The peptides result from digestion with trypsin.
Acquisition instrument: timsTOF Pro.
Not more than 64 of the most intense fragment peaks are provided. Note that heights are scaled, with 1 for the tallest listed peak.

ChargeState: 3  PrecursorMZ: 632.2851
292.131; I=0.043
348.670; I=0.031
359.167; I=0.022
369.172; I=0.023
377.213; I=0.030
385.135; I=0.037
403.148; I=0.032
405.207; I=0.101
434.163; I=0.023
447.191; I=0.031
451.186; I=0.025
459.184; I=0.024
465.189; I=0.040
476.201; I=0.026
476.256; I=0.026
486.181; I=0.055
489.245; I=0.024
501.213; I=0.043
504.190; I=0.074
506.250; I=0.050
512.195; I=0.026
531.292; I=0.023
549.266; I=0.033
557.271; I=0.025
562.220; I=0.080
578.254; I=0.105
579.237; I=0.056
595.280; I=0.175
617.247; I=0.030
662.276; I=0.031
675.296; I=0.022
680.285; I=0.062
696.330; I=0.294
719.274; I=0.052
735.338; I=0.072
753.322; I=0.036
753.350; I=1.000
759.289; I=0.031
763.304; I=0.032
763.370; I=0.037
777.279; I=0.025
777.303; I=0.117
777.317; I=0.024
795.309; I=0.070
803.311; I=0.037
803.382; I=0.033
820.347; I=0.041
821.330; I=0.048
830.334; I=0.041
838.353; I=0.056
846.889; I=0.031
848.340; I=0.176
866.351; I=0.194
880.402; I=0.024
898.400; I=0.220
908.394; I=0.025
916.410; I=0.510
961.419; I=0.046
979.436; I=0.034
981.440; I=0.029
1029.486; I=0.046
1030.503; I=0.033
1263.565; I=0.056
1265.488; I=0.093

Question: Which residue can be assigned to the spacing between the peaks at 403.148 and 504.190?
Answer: The match is threonine (T): gap 101.042, residue mass 101.048.

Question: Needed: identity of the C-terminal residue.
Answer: Arginine, i.e. R.

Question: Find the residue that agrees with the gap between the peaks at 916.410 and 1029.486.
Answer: They sit 113.076 apart, and that matches leucine or isoleucine (L/I) (residue mass 113.084).

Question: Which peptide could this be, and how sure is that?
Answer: ADTDTFSGALYGTW(kyn)TER, good

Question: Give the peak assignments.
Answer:
y3: 405.207
y4: 595.280
y5: 696.330
y5++: 348.670
y6: 753.350
y7: 916.410
y8: 1029.486
b4: 403.148
b5: 504.190
b8: 795.309
b9: 866.351
b10: 979.436
y4-NH3: 578.254
y6-H2O: 735.338
y7-H2O: 898.400
y8-H2O++: 506.250
b4-H2O: 385.135
b5-H2O: 486.181
b8-H2O: 777.303
b9-H2O: 848.340
b10-H2O: 961.419
a9: 838.353

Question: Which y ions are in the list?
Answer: y3, y4, y5, y6, y7 and y8.

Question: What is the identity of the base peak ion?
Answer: Ion: y6. m/z: 753.350. Corresponds to the last 6 residues (GTWTER), charge 1+.

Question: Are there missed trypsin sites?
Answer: No, none.